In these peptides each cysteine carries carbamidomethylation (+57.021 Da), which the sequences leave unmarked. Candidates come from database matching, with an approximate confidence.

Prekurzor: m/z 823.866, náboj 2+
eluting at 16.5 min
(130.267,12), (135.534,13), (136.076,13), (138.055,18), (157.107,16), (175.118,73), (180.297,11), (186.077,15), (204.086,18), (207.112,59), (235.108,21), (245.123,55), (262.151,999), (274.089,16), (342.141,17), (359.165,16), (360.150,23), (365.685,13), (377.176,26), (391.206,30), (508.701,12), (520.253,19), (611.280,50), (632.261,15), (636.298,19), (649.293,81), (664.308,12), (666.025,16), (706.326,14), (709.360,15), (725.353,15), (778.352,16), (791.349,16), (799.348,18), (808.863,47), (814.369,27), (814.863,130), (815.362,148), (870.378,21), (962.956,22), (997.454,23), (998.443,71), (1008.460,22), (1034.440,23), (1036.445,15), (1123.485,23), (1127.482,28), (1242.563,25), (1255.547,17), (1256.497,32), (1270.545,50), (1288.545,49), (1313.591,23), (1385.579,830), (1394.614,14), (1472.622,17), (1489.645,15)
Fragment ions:
y1 175.118
y2 262.151
y3 377.176
y5 611.280
y7 870.378
y8 998.443
y9 1127.482
y10 1256.497
b2 235.108
b3 391.206
b4 520.253
b5 649.293
b8 1036.445
b9 1123.485
b10 1270.545
b11 1385.579
b12 1472.622
y1-H2O 157.107
y2-NH3 245.123
y3-H2O 359.165
y3-NH3 360.150
y11-H2O 1394.614
b5-NH3 632.261
a2 207.112
a8 1008.460
a10 1242.563
parent-H2O^2 814.863
parent-NH3^2 815.362
Ranked matches:
  SFREEQCVSFN[Deamidated]SR (99%)
PTMs: deamidation on N11
Intensity explained: 84%
Cleavages seen: 10 of 12
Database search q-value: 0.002
Protein: ADAMTS-like protein 2 (Adamtsl2, Q7TSK7)
Position in protein: 111-123
Taxon: Mus musculus

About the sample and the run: In terms of species, the sample is from Mus musculus. Experimental condition: strain: HEK293T (expression host); material: purified recombinant ADAMTSL2-Myc-6xHis protein. The digesting enzyme was trypsin. Recorded with HCD fragmentation (instrument: Q Exactive).